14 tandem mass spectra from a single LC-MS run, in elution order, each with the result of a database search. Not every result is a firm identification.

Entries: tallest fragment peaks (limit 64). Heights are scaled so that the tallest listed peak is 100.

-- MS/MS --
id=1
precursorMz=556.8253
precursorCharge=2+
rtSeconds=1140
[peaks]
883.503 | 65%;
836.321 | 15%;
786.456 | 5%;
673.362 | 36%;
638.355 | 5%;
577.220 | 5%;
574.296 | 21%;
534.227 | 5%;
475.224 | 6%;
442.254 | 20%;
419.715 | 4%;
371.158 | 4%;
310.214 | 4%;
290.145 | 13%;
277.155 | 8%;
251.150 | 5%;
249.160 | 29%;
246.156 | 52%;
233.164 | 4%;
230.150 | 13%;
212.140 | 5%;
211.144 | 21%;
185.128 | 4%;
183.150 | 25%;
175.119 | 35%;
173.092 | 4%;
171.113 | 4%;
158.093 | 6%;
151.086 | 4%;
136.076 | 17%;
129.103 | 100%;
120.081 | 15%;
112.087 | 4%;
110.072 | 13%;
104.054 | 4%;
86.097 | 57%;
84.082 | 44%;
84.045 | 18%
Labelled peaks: imm. K-NH3 (84.082) | imm. L/I (86.097) | imm. R-NH3 (112.087) | y1-NH3+ (158.093) | y1+ (175.119) | PI-CO internal (183.150) | PI internal (211.144) | b2-H2O+ (212.140) | b2+ (230.150) | y2+ (246.156) | PIV internal (310.214) | y8++ (442.254) | y4+ (475.224) | y5+ (574.296) | PIVVND internal (638.355) | y6+ (673.362) | y7+ (786.456) | y8+ (883.503)
Peptide: KTPIVVNDAR (almost certain, 99%)
Source protein: 3-hydroxyacyl-CoA dehydrogenase (Pden_2871, A1B611); Position in protein: 494-503; Taxon: Paracoccus denitrificans

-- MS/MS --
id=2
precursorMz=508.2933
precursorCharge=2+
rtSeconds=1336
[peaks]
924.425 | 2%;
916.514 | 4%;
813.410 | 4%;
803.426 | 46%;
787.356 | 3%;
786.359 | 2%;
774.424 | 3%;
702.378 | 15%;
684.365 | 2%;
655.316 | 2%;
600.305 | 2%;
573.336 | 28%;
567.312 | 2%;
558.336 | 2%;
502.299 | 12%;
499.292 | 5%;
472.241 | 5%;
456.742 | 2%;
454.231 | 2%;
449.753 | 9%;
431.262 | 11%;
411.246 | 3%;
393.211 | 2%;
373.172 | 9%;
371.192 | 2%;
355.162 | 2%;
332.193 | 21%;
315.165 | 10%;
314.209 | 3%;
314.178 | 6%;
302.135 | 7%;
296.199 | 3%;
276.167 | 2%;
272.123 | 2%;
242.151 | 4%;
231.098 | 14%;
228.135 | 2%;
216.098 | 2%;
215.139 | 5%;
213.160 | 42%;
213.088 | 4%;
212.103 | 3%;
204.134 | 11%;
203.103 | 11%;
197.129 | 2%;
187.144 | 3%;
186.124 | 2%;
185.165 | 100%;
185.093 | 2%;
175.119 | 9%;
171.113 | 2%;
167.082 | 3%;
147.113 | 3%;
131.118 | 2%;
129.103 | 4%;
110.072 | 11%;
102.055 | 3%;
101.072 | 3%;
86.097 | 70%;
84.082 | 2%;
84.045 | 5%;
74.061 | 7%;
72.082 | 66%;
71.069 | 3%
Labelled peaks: imm. V (72.082) | imm. T (74.061) | imm. E-H2O (84.045) | imm. K-NH3 (84.082) | imm. L/I (86.097) | imm. Q (101.072) | imm. E (102.055) | y1-H2O+ (129.103) | y1+ (147.113) | AV internal (171.113) | a2+ (185.165) | y2-H2O+ (186.124) | LT-CO internal (187.144) | LT-H2O internal (197.129) | TE-CO internal (203.103) | y2+ (204.134) | TE-H2O internal (213.088) | b2+ (213.160) | LT internal (215.139) | VQ internal (228.135) | TE internal (231.098) | AAV internal (242.151) | EAA internal (272.123) | b3-H2O+ (296.199) | TEA internal (302.135) | b3+ (314.209) | y3-NH3+ (315.165) | y3+ (332.193) | EAAV internal (371.192) | TEAA internal (373.172) | y8-H2O++ (393.211) | y4+ (431.262) | y9-H2O++ (449.753) | precursor-H2O++ (499.292) | y5+ (502.299) | b6-H2O+ (567.312) | y6+ (573.336) | y7-H2O+ (684.365) | y7+ (702.378) | y8+ (803.426) | y9+ (916.514)
Peptide: VLTEAAVQGK (almost certain, 99%)
Source protein: DNA-directed RNA polymerase subunit beta' (rpoC, A1B017); Position in protein: 1326-1335; Taxon: Paracoccus denitrificans

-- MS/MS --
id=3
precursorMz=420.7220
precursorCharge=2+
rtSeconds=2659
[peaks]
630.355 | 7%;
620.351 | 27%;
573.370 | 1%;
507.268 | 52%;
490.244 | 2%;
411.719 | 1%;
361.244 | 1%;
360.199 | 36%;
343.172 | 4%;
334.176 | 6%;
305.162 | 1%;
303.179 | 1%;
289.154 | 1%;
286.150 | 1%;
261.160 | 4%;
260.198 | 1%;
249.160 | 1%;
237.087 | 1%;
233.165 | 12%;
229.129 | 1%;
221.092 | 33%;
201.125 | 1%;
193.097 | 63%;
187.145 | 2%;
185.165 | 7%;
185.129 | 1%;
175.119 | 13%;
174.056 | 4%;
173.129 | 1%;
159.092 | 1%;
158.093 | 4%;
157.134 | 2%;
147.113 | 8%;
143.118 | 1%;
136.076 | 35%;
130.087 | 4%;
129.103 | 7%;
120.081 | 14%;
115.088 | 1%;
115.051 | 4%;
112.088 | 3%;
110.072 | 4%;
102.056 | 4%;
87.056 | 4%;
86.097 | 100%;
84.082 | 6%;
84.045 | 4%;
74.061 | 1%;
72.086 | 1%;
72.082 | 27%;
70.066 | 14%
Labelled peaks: imm. L/I (86.097) | GG-CO internal (87.056) | imm. R-NH3 (112.088) | GG internal (115.051) | imm. F (120.081) | imm. Y (136.076) | y1-NH3+ (158.093) | y1+ (175.119) | a2+ (193.097) | b2+ (221.092) | y2-NH3+ (229.129) | LF-CO internal (233.165) | LF internal (261.160) | y3-NH3+ (286.150) | y3+ (303.179) | b3+ (334.176) | y4-NH3+ (343.172) | y4+ (360.199) | precursor-H2O++ (411.719) | y5-NH3+ (490.244) | y5+ (507.268) | y6+ (620.351)
Peptide: GYLFGGAR (almost certain, 99%)
Source protein: LPS-assembly protein LptD (lptD, A1B0G7); Position in protein: 359-366; Taxon: Paracoccus denitrificans

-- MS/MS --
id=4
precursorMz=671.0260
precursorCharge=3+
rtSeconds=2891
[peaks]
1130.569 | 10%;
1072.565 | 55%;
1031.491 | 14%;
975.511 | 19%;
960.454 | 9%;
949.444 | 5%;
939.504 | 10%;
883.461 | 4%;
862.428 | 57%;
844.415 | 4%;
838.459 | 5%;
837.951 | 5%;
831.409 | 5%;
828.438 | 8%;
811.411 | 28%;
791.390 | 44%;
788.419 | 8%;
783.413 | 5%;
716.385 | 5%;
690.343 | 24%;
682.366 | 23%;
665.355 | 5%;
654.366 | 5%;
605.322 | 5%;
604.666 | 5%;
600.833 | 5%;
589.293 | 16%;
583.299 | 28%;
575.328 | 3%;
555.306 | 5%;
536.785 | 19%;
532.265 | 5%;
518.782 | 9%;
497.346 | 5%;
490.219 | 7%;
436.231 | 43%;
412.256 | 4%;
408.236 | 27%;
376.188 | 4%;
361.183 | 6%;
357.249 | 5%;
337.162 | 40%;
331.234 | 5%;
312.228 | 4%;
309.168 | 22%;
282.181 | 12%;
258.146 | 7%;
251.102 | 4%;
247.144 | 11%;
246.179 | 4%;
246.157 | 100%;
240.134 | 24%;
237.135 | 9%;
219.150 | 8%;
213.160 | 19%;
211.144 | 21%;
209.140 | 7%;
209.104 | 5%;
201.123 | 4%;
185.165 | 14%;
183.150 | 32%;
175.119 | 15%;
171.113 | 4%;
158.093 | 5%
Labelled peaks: y1-NH3+ (158.093) | y1+ (175.119) | PL-CO internal (183.150) | TV internal (201.123) | AH internal (209.104) | HV-CO internal (209.140) | PL internal (211.144) | VF-CO internal (219.150) | HV internal (237.135) | EK-H2O internal (240.134) | y2+ (246.157) | VF internal (247.144) | EK internal (258.146) | PLA internal (282.181) | a4+ (309.168) | b4+ (337.162) | y3+ (361.183) | FVE internal (376.188) | a5+ (408.236) | b5+ (436.231) | b10++ (518.782) | y10++ (536.785) | a6+ (555.306) | b11++ (575.328) | b6+ (583.299) | y5+ (589.293) | y11++ (600.833) | y12++ (665.355) | b7+ (682.366) | y6+ (690.343) | a8+ (783.413) | y14++ (788.419) | y7+ (791.390) | b8+ (811.411) | y15++ (837.951) | y15++ 13C (838.459) | y8-H2O+ (844.415) | y8+ (862.428) | b17++ (883.461) | b9+ (939.504) | y9+ (975.511) | y10+ (1072.565)
Peptide: AGAHVFVEKPLATTVEDAR (almost certain, 99%)
Source protein: Oxidoreductase domain protein (Pden_2957, A1B697); Position in protein: 82-100; Taxon: Paracoccus denitrificans
Probable co-eluting peptide: VLVAEDALYGHR (2+, m/z 671.86): b2+ (213.160) | b3+ (312.228) | y4+ (532.265) | y6+ (716.385) | y7+ (831.409) | y8+ (960.454) | y9+ (1031.491)

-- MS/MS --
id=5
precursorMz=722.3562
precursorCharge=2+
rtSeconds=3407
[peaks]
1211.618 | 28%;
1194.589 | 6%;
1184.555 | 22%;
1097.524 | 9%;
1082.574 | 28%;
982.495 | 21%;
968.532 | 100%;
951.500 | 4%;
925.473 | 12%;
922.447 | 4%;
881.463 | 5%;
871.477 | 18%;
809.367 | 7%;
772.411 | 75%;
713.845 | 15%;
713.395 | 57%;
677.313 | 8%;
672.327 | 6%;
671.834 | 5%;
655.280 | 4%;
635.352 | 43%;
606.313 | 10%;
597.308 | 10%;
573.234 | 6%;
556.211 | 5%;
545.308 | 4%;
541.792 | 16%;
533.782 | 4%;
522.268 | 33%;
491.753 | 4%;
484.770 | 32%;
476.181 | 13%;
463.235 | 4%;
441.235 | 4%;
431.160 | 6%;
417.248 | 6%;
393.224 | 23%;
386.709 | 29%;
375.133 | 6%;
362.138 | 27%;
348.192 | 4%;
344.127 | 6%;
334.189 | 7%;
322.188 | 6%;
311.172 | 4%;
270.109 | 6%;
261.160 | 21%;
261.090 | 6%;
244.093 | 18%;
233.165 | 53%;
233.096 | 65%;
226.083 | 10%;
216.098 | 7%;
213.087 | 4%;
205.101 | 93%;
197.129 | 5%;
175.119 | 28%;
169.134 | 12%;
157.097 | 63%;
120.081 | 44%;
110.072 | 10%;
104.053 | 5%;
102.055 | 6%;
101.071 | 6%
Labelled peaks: imm. E (102.055) | imm. M (104.053) | imm. H (110.072) | imm. F (120.081) | PV-CO internal (169.134) | y1+ (175.119) | PV internal (197.129) | a2+ (205.101) | EN-CO internal (216.098) | EN-H2O internal (226.083) | b2+ (233.096) | EN internal (244.093) | ME internal (261.090) | NPV internal (311.172) | y2+ (322.188) | PVH internal (334.189) | b3-H2O+ (344.127) | b3+ (362.138) | MEN internal (375.133) | y6++ (386.709) | y3+ (393.224) | b4+ (476.181) | y8++ (484.770) | y4+ (522.268) | y9++ (541.792) | b5-NH3+ (556.211) | b5+ (573.234) | y10-H2O++ (597.308) | y10++ (606.313) | y5+ (635.352) | b6-NH3+ (655.280) | y11++ (671.834) | precursor-NH3++ (713.845) | y6+ (772.411) | b7+ (809.367) | y7+ (871.477) | b8+ (922.447) | y8-NH3+ (951.500) | y8+ (968.532) | y9+ (1082.574) | y10-NH3+ (1194.589) | y10+ (1211.618)
Peptide: TMENPVHIEAFR (almost certain, 99%)
Source protein: TRAP dicarboxylate transporter, DctP subunit (Pden_4715, A1BB82); Position in protein: 165-176; Taxon: Paracoccus denitrificans

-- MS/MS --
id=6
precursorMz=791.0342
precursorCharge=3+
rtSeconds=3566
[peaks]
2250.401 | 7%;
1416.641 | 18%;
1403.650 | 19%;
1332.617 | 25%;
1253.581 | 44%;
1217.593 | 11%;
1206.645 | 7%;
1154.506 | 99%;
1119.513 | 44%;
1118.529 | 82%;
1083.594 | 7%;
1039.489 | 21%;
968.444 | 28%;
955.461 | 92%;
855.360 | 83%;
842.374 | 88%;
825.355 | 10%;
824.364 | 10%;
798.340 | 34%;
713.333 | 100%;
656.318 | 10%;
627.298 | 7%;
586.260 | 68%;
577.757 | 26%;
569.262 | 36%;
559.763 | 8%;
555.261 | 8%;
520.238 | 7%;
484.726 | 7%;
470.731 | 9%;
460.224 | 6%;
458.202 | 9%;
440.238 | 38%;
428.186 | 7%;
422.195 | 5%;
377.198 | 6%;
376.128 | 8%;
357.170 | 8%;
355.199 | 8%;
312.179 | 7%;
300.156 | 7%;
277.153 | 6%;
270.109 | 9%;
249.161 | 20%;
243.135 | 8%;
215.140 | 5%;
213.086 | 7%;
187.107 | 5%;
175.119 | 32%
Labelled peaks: y1+ (175.119) | PD internal (213.086) | LE-CO internal (215.140) | LE internal (243.135) | YL-CO internal (249.161) | PDG internal (270.109) | YL internal (277.153) | IAD internal (300.156) | y2+ (312.179) | y6++ (357.170) | b9++ (428.186) | y3+ (440.238) | b4+ (458.202) | b10++ (484.726) | b11++ (520.238) | y4+ (555.261) | y9++ (559.763) | b12++ (577.757) | b6+ (586.260) | b13++ (627.298) | y5+ (656.318) | y6+ (713.333) | b8+ (798.340) | y7-H2O+ (824.364) | y7-NH3+ (825.355) | y7+ (842.374) | b9+ (855.360) | y8+ (955.461) | b10+ (968.444) | b11+ (1039.489) | y9+ (1118.529) | b12+ (1154.506) | y10+ (1217.593) | b13+ (1253.581) | y11+ (1332.617) | y12+ (1403.650) | b14+ (1416.641)
Peptide: DRADGAPDGIADVYLEGTDQHR (almost certain, 99%)
Source protein: Isoleucine--tRNA ligase (ileS, A1B835); Position in protein: 608-629; Taxon: Paracoccus denitrificans

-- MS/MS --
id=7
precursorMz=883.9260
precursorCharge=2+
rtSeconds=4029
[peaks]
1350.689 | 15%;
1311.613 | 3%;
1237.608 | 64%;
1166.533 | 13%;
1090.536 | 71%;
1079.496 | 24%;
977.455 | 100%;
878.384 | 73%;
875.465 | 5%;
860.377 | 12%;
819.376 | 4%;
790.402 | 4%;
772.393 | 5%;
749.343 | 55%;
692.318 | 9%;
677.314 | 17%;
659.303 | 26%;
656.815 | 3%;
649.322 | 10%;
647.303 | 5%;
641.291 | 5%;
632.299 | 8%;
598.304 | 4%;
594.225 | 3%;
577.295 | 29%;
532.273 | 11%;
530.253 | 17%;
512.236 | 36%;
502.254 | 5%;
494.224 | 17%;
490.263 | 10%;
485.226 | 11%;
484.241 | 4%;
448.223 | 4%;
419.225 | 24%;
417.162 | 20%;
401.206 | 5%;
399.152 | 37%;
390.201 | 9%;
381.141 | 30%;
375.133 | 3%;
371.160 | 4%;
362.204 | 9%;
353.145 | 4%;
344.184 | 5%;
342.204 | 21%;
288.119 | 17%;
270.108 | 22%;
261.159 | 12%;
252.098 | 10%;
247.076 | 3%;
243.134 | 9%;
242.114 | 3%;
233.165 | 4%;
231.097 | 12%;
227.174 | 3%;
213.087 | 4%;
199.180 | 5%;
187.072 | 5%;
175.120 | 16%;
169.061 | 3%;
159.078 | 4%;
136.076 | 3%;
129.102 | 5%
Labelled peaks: y1-H2O+ (129.102) | a2+ (159.078) | b2-H2O+ (169.061) | b2+ (187.072) | TE-H2O internal (213.087) | TE internal (231.097) | LF-CO internal (233.165) | EL internal (243.134) | LF internal (261.159) | b3-H2O+ (270.108) | b3+ (288.119) | IVE internal (342.204) | TEL internal (344.184) | y4+ (362.204) | ELF internal (390.201) | b4-H2O+ (399.152) | GTEL internal (401.206) | b4+ (417.162) | y5+ (419.225) | y6+ (490.263) | b5-H2O+ (512.236) | y7+ (577.295) | a6+ (649.322) | b6-H2O+ (659.303) | b6+ (677.314) | y8+ (692.318) | y9+ (749.343) | b7-H2O+ (772.393) | b7+ (790.402) | y10-H2O+ (860.377) | y10+ (878.384) | y11+ (977.455) | y12+ (1090.536) | y13+ (1237.608) | y14+ (1350.689)
Peptide: EGTELFIVEGDSAGGSAK (almost certain, 99%)
Source protein: DNA topoisomerase 4 subunit B (parE, A1B339); Position in protein: 433-450; Taxon: Paracoccus denitrificans

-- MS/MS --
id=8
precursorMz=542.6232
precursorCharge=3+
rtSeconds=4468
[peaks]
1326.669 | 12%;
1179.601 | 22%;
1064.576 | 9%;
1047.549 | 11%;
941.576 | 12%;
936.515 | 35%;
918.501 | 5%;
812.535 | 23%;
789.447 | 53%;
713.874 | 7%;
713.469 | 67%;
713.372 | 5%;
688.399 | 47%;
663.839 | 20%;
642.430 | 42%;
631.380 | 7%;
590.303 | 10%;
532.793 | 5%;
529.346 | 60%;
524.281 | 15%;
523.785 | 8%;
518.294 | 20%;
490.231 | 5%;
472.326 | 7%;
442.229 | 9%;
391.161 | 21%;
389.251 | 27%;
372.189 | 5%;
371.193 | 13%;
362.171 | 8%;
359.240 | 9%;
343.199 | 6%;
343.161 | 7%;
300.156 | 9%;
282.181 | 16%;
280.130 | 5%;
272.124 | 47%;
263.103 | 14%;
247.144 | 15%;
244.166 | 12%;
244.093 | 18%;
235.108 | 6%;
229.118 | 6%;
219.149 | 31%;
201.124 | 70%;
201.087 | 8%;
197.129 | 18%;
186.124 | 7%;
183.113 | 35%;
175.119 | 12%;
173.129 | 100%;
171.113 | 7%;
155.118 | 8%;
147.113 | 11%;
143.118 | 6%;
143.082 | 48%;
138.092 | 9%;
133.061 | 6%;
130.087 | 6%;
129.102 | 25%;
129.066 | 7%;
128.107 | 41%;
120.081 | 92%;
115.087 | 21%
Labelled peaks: imm. F (120.081) | y1-H2O+ (129.102) | y1-NH3+ (130.087) | GL-CO internal (143.118) | y1+ (147.113) | GL internal (171.113) | a2+ (173.129) | b2-H2O+ (183.113) | GK internal (186.124) | b2+ (201.124) | VF-CO internal (219.149) | FD-CO internal (235.108) | DQ internal (244.093) | VF internal (247.144) | FD internal (263.103) | b3-H2O+ (282.181) | GLE internal (300.156) | VFD internal (362.171) | EGGK internal (372.189) | y4+ (389.251) | FDQ internal (391.161) | VFDQ internal (490.231) | y5+ (518.294) | y10-H2O++ (523.785) | y10-NH3++ (524.281) | y10++ (532.793) | y11++ (590.303) | y6+ (631.380) | y12++ (663.839) | y7+ (688.399) | y13++ (713.372) | y13++ 13C (713.874) | y8+ (789.447) | y9-H2O+ (918.501) | y9+ (936.515) | y10-NH3+ (1047.549) | y10+ (1064.576) | y11+ (1179.601) | y12+ (1326.669)
Peptide: VTVFDQFTGLEGGKK (almost certain, 99%)
Source protein: Phenylalanine--tRNA ligase beta subunit (pheT, A1B4B0); Position in protein: 740-754; Taxon: Paracoccus denitrificans
Probable co-eluting peptide: AAEVALGLALR (2+, m/z 542.33): b2+ (143.082) | y1+ (175.119) | b3+ (272.124) | y3+ (359.240) | b4+ (371.193) | b5+ (442.229) | y4+ (472.326) | y5+ (529.346) | y6+ (642.430) | y7+ (713.469) | y8+ (812.535) | y9+ (941.576)

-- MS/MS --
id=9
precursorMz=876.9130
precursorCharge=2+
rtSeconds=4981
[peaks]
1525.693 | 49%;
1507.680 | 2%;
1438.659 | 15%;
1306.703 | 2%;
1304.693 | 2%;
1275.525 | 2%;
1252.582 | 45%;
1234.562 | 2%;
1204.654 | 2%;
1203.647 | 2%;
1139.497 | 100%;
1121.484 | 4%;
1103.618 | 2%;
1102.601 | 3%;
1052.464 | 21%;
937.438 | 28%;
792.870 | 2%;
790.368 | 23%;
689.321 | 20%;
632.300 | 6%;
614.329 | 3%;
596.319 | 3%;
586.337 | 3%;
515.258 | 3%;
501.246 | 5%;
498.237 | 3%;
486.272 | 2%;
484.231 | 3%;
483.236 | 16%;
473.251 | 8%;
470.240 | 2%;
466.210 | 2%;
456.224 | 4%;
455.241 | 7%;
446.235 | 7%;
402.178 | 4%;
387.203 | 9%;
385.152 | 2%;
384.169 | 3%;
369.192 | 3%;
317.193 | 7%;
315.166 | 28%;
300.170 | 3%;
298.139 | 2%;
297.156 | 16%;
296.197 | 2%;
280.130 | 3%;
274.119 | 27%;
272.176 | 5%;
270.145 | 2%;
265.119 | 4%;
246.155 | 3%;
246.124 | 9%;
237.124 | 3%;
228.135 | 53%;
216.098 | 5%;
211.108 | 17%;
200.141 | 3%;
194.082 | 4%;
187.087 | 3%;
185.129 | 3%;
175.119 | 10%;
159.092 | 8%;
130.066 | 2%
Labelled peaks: imm. W (159.092) | y1+ (175.119) | a2+ (200.141) | b2-NH3+ (211.108) | QS internal (216.098) | b2+ (228.135) | SW-CO internal (246.124) | y2+ (246.155) | SW internal (274.119) | b3-H2O+ (297.156) | b3-NH3+ (298.139) | y3-NH3+ (300.170) | b3+ (315.166) | y3+ (317.193) | SWI-H2O internal (369.192) | QSW-H2O internal (384.169) | SWI internal (387.203) | QSW internal (402.178) | y4+ (446.235) | a4+ (473.251) | b4-H2O+ (483.236) | b4+ (501.246) | QSWI internal (515.258) | a5+ (586.337) | b5-H2O+ (596.319) | b5+ (614.329) | y6+ (632.300) | y7+ (689.321) | y8+ (790.368) | y9+ (937.438) | y10+ (1052.464) | y11-H2O+ (1121.484) | y11+ (1139.497) | y12-H2O+ (1234.562) | y12+ (1252.582) | y13+ (1438.659) | b14+ (1507.680) | y14+ (1525.693)
Peptide: VQSWISDFTGGEEAAR (almost certain, 99%)
Source protein: Phospho-2-dehydro-3-deoxyheptonate aldolase (Pden_3934, A1B906); Position in protein: 203-218; Taxon: Paracoccus denitrificans

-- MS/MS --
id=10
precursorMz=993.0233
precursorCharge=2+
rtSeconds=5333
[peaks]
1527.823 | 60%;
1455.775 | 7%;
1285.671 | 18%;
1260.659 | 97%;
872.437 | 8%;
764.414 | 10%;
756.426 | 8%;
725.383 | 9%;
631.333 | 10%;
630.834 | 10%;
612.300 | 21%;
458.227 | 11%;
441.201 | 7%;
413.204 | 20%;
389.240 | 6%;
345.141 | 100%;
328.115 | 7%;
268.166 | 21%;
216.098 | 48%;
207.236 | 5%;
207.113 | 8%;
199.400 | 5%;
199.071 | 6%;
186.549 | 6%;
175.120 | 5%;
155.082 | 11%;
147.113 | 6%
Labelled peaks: y1+ (147.113) | PG internal (155.082) | b2-NH3+ (199.071) | b2+ (216.098) | LPG internal (268.166) | b3-NH3+ (328.115) | b3+ (345.141) | y3+ (389.240) | b4-NH3+ (441.201) | b4+ (458.227) | b6+ (612.300) | y11++ (630.834) | y11++ 13C (631.333) | b7+ (725.383) | y14++ (764.414) | y11+ (1260.659) | y14+ (1527.823)
Peptide: TNELPGLPGNNNYLVLEK (highly likely, 90%)
Source protein: Glucose-methanol-choline oxidoreductase (Pden_4710, A1BB77); Position in protein: 152-169; Taxon: Paracoccus denitrificans

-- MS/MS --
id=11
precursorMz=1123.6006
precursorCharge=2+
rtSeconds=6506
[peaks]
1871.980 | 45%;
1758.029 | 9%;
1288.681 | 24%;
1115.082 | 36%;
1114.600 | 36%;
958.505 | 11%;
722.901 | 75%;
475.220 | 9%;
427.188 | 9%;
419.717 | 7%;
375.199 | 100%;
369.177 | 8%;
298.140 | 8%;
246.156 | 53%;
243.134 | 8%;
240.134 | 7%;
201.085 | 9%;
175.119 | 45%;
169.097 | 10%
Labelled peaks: y1+ (175.119) | EA internal (201.085) | b2+ (243.134) | y2+ (246.156) | y3+ (375.199) | b4+ (475.220) | y12++ (722.901) | b8+ (958.505) | precursor-H2O++ (1114.600) | precursor-NH3++ (1115.082) | y11+ (1288.681) | b16+ (1871.980)
Peptide: EIMTLVDRPLIQYAIDEAR (highly likely, 90%)
Source protein: UTP--glucose-1-phosphate uridylyltransferase (Pden_2297, A1B4E4); Position in protein: 29-47; Taxon: Paracoccus denitrificans

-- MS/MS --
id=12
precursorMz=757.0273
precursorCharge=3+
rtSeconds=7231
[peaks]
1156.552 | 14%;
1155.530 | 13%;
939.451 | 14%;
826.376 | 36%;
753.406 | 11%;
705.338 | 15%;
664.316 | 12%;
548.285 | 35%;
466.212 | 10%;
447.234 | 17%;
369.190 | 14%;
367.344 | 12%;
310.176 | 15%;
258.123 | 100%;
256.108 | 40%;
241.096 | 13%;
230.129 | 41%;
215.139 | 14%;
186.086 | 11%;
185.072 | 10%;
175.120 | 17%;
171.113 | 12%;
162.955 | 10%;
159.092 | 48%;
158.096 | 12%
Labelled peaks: imm. W (159.092) | TL internal (215.139) | a2+ (230.129) | b2+ (258.123) | y2+ (310.176) | y3+ (447.234) | y4+ (548.285) | y6+ (826.376) | y7+ (939.451) | y9+ (1155.530)
Peptide: WALPGPMTM[Oxidation]IDTLYDTHYK (about even, 45%); WALPGPM[Oxidation]TMIDTLYDTHYK (about even, 45%)
The fragments leave the site open.
Source protein: Methionine synthase (B12-independent) (Pden_1355, A1B1R3); Position in protein: 129-147; Taxon: Paracoccus denitrificans

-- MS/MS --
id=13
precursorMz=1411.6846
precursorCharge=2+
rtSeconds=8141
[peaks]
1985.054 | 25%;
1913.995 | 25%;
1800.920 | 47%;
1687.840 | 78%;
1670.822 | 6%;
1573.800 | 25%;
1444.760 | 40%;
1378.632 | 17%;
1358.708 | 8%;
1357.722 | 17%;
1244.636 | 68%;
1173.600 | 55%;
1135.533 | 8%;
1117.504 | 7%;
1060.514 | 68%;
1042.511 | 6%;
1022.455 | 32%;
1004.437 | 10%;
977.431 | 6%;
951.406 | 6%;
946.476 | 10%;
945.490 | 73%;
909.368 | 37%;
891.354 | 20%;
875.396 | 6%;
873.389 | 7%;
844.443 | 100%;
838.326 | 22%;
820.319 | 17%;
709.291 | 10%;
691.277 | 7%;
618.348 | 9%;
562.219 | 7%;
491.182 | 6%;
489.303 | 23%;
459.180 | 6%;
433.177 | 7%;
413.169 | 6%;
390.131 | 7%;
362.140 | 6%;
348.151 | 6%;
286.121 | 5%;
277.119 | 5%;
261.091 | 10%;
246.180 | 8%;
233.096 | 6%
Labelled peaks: TM internal (233.096) | y2+ (246.180) | ME internal (261.091) | EF internal (277.119) | b3-H2O+ (286.121) | TME internal (362.140) | MEE internal (390.131) | PEEG internal (413.169) | b4+ (433.177) | y5+ (489.303) | TMEE internal (491.182) | b5+ (562.219) | y6+ (618.348) | b6-H2O+ (691.277) | b6+ (709.291) | b7-H2O+ (820.319) | b7+ (838.326) | y8+ (844.443) | b8-H2O+ (891.354) | b8+ (909.368) | y9+ (945.490) | b9-H2O+ (1004.437) | b9+ (1022.455) | y10-H2O+ (1042.511) | y10+ (1060.514) | b10+ (1135.533) | y11+ (1173.600) | y12+ (1244.636) | y13+ (1357.722) | b12+ (1378.632) | y14+ (1444.760) | y15+ (1573.800) | y16-NH3+ (1670.822) | y16+ (1687.840) | y17+ (1800.920) | y18+ (1913.995) | y19+ (1985.054)
Peptide: ATMEEFEALLNESLAIDTPEEGSVVK (almost certain, 99%)
Source protein: 30S ribosomal protein S1 (Pden_3786, A1B8K8); Position in protein: 17-42; Taxon: Paracoccus denitrificans

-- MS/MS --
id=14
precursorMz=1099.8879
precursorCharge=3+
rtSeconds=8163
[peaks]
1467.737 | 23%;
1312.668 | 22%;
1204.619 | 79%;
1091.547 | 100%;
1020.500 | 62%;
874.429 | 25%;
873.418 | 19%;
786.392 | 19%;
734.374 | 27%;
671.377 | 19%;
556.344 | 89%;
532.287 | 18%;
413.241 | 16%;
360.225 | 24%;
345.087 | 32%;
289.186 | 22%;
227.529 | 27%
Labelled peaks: y3+ (289.186) | y4+ (360.225) | b4+ (413.241) | y6+ (556.344) | y7+ (671.377) | y8+ (786.392) | y9+ (873.418) | y10+ (1020.500) | y11+ (1091.547) | y12+ (1204.619) | b13+ (1312.668)
Peptide: IALDGKPC[Carbamidomethyl]ASIADYLTGM[Oxidation]TVLAFSDDPVAAAK (highly likely, 90%)
Source protein: Large ribosomal subunit protein uL10 (rplJ, A1B013); Position in protein: 60-91; Taxon: Paracoccus denitrificans

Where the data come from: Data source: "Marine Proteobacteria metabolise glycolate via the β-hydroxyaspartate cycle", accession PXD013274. The specimen is from Paracoccus denitrificans PD1222. Sample conditions: strain: PD1222; material: cells; time: mid-exponential phase; extract: SDS lysate, tryptic peptides (SP3). The protease used was trypsin. Mass spectrometer used: Q Exactive.